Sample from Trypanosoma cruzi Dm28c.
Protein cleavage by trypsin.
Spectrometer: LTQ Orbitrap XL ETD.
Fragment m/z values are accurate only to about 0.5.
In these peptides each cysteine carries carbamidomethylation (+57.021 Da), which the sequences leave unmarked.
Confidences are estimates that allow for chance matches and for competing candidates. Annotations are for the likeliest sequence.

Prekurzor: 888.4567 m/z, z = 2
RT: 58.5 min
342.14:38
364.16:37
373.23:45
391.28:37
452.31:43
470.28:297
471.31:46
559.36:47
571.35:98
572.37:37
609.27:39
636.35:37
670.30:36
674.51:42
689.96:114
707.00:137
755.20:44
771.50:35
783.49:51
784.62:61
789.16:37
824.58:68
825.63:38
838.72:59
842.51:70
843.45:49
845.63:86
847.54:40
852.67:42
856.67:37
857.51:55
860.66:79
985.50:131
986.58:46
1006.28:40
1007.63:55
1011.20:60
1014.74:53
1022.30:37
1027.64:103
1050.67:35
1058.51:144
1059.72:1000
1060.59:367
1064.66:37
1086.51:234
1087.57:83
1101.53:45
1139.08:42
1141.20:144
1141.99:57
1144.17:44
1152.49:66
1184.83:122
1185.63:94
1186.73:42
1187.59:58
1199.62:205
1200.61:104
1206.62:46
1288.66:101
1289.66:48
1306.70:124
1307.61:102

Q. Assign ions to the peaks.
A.
b4	391.28
y4-H2O	452.31
y4	470.28
y4 isotope	471.31
b6-H2O	559.36
y5	571.35
y5 isotope	572.37
y6	670.30
y7	783.49
y9	985.50
y9 isotope	986.58
y10	1086.51
y10 isotope	1087.57
b12-H2O	1187.59
y11	1199.62
y11 isotope	1200.61
b13-H2O	1288.66
b13-H2O isotope	1289.66
b13	1306.70
b13 isotope	1307.61

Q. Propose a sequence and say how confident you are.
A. {"FGADSVLTSDLVTPPEK": 0.99}

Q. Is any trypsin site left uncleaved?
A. It has none.

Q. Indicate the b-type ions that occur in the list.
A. b4 and b13.

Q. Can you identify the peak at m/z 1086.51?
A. The ion y10 accounts for m/z 1086.51: the last 10 residues (TSDLVTPPEK), charge 1+.

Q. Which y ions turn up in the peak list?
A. y4, y5, y6, y7, y9, y10 and y11.